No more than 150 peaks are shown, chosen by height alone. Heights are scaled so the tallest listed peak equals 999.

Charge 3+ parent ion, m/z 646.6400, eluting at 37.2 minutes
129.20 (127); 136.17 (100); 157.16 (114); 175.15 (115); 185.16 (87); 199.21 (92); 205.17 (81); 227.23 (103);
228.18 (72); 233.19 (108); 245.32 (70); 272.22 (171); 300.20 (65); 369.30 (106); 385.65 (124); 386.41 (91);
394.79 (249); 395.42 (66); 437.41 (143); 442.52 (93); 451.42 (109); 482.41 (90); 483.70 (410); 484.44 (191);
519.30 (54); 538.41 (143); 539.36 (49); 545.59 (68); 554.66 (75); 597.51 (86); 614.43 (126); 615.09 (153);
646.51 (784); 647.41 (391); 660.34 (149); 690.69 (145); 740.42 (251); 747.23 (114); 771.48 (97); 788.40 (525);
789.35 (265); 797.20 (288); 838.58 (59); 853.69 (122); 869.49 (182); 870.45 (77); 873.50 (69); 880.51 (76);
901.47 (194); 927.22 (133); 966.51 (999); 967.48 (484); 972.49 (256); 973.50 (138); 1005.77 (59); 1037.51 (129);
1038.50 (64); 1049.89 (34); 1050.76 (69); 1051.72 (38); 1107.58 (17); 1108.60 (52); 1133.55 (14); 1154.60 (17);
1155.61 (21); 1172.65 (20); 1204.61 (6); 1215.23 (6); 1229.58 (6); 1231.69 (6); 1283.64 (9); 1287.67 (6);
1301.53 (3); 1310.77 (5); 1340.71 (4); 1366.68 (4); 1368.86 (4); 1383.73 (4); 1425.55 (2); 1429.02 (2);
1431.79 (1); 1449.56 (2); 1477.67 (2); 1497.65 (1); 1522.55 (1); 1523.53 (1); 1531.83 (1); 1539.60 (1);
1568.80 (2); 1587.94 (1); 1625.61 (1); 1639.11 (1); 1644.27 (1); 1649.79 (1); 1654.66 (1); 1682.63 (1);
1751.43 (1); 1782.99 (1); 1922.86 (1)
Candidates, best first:
  QERMDQIAPESDYSLR, confident
PTMs: none
Calculated mass: 1936.8949 Da
Mass error: +1.7 ppm
Matched intensity: 50%
Bond coverage: 8 of 15
Source protein: MORC family CW-type zinc finger protein 3 (Morc3, F7BJB9)
Protein positions: 237-252
Order taken from the database: Q1-D5, S11-D12, Y13-L15
Annotation:
175.15: y1
538.41: y4
740.42: y6
869.49: y7
966.51: y8
483.70: y8^2+
1037.51: y9
519.30: y9^2+
660.34: b5
788.40: b6
394.79: b6^2+
901.47: b7
451.42: b7^2+
972.49: b8
157.16: y1-18
136.17: immonium Y
539.36: y4 13C
789.35: b6 13C
870.45: y7 13C
967.48: y8 13C
973.50: b8 13C
1038.50: y9 13C

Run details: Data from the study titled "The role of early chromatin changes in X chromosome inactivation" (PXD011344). The sample derives from Mus musculus. Nuclear extracts, anti-FLAG M2 magnetic bead IP, on-bead trypsin/LysC digestion, C18 StageTip desalting; nano-LC on 50 cm C18 column, 100 min gradient, Orbitrap Fusion with HCD fragmentation and ion trap MS2; label-free quantification. Sample conditions: strain: TX1072 female embryonic stem cell line or derived clone; material: embryonic stem cell nuclear extract; extract: anti-FLAG immunoprecipitation, on-bead digest. Digest: trypsin. Fragmentation was carried out by HCD, with Orbitrap Fusion as the instrument. Fragment masses are of low resolution, good to about 0.5 m/z.